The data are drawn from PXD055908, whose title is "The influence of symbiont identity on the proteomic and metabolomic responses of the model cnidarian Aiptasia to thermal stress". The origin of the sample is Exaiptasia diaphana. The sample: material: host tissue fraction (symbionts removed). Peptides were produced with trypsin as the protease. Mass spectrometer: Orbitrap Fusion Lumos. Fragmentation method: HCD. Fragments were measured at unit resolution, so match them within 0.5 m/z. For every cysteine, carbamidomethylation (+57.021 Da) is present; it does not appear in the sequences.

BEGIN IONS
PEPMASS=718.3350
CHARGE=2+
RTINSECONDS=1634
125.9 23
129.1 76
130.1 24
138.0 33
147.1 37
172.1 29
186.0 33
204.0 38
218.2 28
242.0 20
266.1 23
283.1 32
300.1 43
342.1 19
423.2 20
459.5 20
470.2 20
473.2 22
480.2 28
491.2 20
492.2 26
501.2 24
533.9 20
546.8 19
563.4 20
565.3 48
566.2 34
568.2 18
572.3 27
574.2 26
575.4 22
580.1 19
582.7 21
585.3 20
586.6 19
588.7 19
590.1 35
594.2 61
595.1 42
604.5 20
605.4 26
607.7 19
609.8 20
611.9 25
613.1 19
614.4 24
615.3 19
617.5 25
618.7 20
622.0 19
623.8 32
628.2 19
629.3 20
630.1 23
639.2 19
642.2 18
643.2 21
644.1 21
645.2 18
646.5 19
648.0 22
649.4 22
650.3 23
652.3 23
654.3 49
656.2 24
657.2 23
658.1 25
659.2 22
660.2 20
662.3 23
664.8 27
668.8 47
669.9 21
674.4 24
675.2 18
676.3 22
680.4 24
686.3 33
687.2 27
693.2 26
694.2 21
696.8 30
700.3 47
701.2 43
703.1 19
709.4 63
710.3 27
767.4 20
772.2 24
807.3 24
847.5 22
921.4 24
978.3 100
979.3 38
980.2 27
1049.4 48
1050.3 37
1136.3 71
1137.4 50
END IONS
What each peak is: y1-H2O at 129.1, y1 at 147.1, b2 at 172.1, y2 at 218.2, b3 at 300.1, y4 at 480.2, y5 at 594.2, y6-NH3 at 676.3, y6 at 693.2, precursor-H2O^2+ at 709.4, y7 at 807.3, y8 at 921.4, y9 at 978.3, y9 M+1 at 979.3, y10 at 1049.4, y10 M+1 at 1050.3, y11 at 1136.3, y11 M+1 at 1137.4
Rank 1: NGQSAGNNVNDFAK, 0.99
Mods: none; Formula: C58H90N20O23; Calculated mass: 1434.6488 Da; Explained intensity: 28%; Bonds covered: 11 of 13; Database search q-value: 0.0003; Observed mass: 1434.655 Da